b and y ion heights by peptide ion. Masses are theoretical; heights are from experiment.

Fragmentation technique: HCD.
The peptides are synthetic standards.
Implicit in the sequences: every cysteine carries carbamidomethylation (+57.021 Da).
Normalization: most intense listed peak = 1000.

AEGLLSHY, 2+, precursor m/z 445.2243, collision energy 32
    [182.081] 20 y1
    [201.087] 660 b2
    [258.108] 320 b3
    [260.132] 20 y4^2
    [316.674] 20 y5^2
    [319.140] 1000 y2
    [406.172] 770 y3
    [519.256] 410 y4
    [632.340] 80 y5
    [689.362] 750 y6
    [818.404] 60 y7

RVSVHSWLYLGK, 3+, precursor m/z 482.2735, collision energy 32
    [147.113] 230 y1
    [204.134] 520 y2
    [290.172] 460 b5^2
    [317.218] 270 y3
    [333.688] 430 b6^2
    [343.209] 100 b3
    [426.727] 630 b7^2
    [442.277] 1000 b4
    [480.282] 280 y4
    [483.269] 650 b8^2
    [502.272] 50 y8^2
    [564.801] 160 b9^2
    [579.336] 230 b5
    [593.366] 250 y5
    [621.343] 20 b10^2
    [649.854] 20 b11^2
    [666.368] 220 b6
    [779.445] 130 y6
    [852.448] 80 b7
    [866.477] 250 y7
    [965.532] 90 b8
    [1128.595] 50 b9

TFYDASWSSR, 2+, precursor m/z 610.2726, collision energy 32
    [175.119] 90 y1
    [249.123] 390 b2
    [262.151] 30 y2
    [349.183] 70 y3
    [412.187] 10 b3
    [527.214] 10 b4
    [535.262] 130 y4
    [622.294] 260 y5
    [693.331] 520 y6
    [808.358] 550 y7
    [971.422] 1000 y8
    [1118.490] 30 y9

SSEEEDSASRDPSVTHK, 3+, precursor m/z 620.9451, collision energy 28
    [147.113] 30 y1
    [175.071] 320 b2
    [284.172] 40 y2
    [304.114] 80 b3
    [334.690] 100 y6^2
    [385.219] 40 y3
    [433.157] 60 b4
    [470.254] 20 y8^2
    [484.288] 10 y4
    [513.770] 80 y9^2
    [549.289] 90 y10^2
    [562.199] 20 b5
    [571.320] 20 y5
    [592.805] 250 y11^2
    [597.231] 20 b11^2
    [650.318] 380 y12^2
    [668.373] 210 y6
    [677.226] 10 b6
    [714.839] 590 y13^2
    [779.361] 940 y14^2
    [783.400] 20 y7
    [843.882] 1000 y15^2
    [887.398] 140 y16^2
    [1193.455] 20 b11

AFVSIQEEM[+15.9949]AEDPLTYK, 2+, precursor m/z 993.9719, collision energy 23
    [147.113] 150 y1
    [219.113] 320 b2
    [310.176] 380 y2
    [318.181] 250 b3
    [405.213] 270 b4
    [411.224] 400 y3
    [518.297] 180 b5
    [621.361] 950 y5
    [646.356] 210 b6
    [735.327] 260 y12^2
    [736.388] 500 y6
    [775.398] 210 b7
    [791.869] 170 y13^2
    [835.385] 360 y14^2
    [865.430] 290 y7
    [884.919] 400 y15^2
    [904.441] 140 b8
    [936.467] 380 y8
    [1051.476] 140 b9
    [1083.503] 370 y9
    [1122.514] 160 b10
    [1212.545] 610 y10
    [1251.556] 240 b11
    [1341.588] 760 y11
    [1366.583] 430 b12
    [1469.646] 1000 y12
    [1576.720] 120 b14
    [1582.730] 210 y13
    [1669.763] 300 y14
    [1677.768] 120 b15
    [1768.831] 20 y15
    [1840.831] 20 b16

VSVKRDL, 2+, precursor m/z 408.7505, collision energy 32
    [187.108] 180 b2
    [266.166] 50 y4^2
    [315.700] 210 y5^2
    [343.203] 40 b6^2
    [359.216] 1000 y6^2
    [403.230] 100 y3
    [531.325] 560 y4
    [630.393] 510 y5
    [717.425] 850 y6

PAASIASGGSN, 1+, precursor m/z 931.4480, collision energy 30
    [133.061] 70 y1
    [169.097] 250 b2
    [220.093] 80 y2
    [240.134] 730 b3
    [327.166] 1000 b4
    [421.168] 260 y5
    [440.250] 490 b5
    [492.205] 390 y6
    [511.287] 500 b6
    [598.320] 140 b7
    [605.289] 260 y7
    [763.358] 100 y9
    [799.394] 160 b10